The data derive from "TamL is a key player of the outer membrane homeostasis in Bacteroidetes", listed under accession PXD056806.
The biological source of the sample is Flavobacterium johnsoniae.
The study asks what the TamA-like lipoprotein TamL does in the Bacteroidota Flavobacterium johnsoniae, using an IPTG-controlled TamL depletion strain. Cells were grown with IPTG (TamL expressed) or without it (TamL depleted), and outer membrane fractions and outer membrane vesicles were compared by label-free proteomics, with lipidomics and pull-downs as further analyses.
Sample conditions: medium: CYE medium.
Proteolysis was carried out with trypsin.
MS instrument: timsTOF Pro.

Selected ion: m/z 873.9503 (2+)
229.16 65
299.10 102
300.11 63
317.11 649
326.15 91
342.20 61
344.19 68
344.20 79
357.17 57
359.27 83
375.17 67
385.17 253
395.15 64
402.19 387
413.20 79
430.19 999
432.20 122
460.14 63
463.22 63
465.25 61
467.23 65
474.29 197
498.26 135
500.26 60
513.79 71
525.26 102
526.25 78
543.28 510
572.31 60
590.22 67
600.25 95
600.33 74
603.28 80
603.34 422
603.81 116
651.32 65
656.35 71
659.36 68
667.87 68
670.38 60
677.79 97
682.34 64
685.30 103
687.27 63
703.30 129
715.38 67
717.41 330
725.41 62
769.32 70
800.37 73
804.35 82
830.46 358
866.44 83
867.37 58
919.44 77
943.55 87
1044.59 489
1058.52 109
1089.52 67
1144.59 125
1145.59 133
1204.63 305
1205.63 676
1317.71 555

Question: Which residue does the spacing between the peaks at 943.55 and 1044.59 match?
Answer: It works out to 101.04, which fits threonine (T) (residue mass 101.05).

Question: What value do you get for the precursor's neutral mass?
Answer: Evaluating 2 × (m/z − 1.00728) gives 1745.886 Da.

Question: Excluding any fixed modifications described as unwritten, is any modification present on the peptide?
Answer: Yes. To report: carbamidomethylation on C6.

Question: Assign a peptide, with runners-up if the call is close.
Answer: DSNILC[Carbamidomethyl]TLNIEDLVK
Confidence in the match: 99%

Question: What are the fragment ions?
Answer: 229.16 -> y2-NH3, 299.10 -> b3-H2O, 317.11 -> b3, 375.17 -> int. LC[Carbamidomethyl]T, 430.19 -> b4, 474.29 -> y4, 513.79 -> y9-H2O 2+, 525.26 -> b5-H2O, 526.25 -> b5-NH3, 543.28 -> b5, 603.34 -> y5, 659.36 -> y11 2+, 685.30 -> b6-H2O, 703.30 -> b6, 804.35 -> b7, 830.46 -> y7, 943.55 -> y8, 1044.59 -> y9, 1144.59 -> b10, 1145.59 -> b10 13C, 1204.63 -> y10, 1317.71 -> y11

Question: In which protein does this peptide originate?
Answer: Cl-channel, voltage-gated family protein (Fjoh_4402, A5FBK4), residues 460 to 474.

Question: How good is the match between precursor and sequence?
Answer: The calculated m/z equals 873.9508; accordingly, the error equals -0.5 ppm.

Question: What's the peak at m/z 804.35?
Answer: It is b7 at m/z 804.35: the first 7 residues (DSNILCT), charge 1+.

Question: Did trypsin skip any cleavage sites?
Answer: Zero missed sites.